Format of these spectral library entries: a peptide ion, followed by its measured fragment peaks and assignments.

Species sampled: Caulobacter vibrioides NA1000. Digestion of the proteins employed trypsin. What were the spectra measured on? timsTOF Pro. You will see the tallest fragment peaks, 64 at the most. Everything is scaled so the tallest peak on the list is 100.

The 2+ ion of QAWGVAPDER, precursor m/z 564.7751
<pre>
* 215.079:4
* 237.121:6
* 269.127:4
* 288.197:4
* 304.161:35 y(2)
* 312.178:6
* 341.165:4
* 341.217:14
* 342.139:4
* 343.177:4 WGV internal
* 350.192:5
* 352.554:5
* 354.168:3
* 356.188:4
* 368.170:6 b(3)-H2O
* 369.153:20 b(3)-NH3
* 381.155:5
* 386.187:6 b(3)
* 398.180:8
* 414.208:13
* 419.188:4 y(3)
* 426.178:39 b(4)-NH3
* 435.201:5
* 443.201:7 b(4)
* 443.217:5
* 457.711:3
* 482.725:4
* 496.267:5
* 497.259:11
* 498.224:17 y(4)-H2O
* 498.245:7
* 514.277:4
* 516.242:50 y(4)
* 525.244:23 b(5)-NH3
* 532.749:4
* 543.243:4
* 559.634:4
* 570.252:4 y(5)-NH3
* 587.279:99 y(5)
* 595.291:24 b(6)-H2O
* 613.305:7 b(6)
* 618.324:20
* 618.351:7
* 626.297:7
* 686.343:30 y(6)
* 689.366:4
* 704.351:4
* 743.364:100 y(7)
* 751.431:10
* 775.420:8
* 786.416:11
* 814.411:4
* 846.471:6
* 866.457:16
* 888.446:4
* 928.432:5
* 929.447:62 y(8)
* 936.424:5 b(9)-H2O
* 943.517:12
* 999.472:17
* 1083.504:7
* 1092.511:12
* 1110.531:81
* 1128.537:7 parent
</pre>
Confidence: 0.99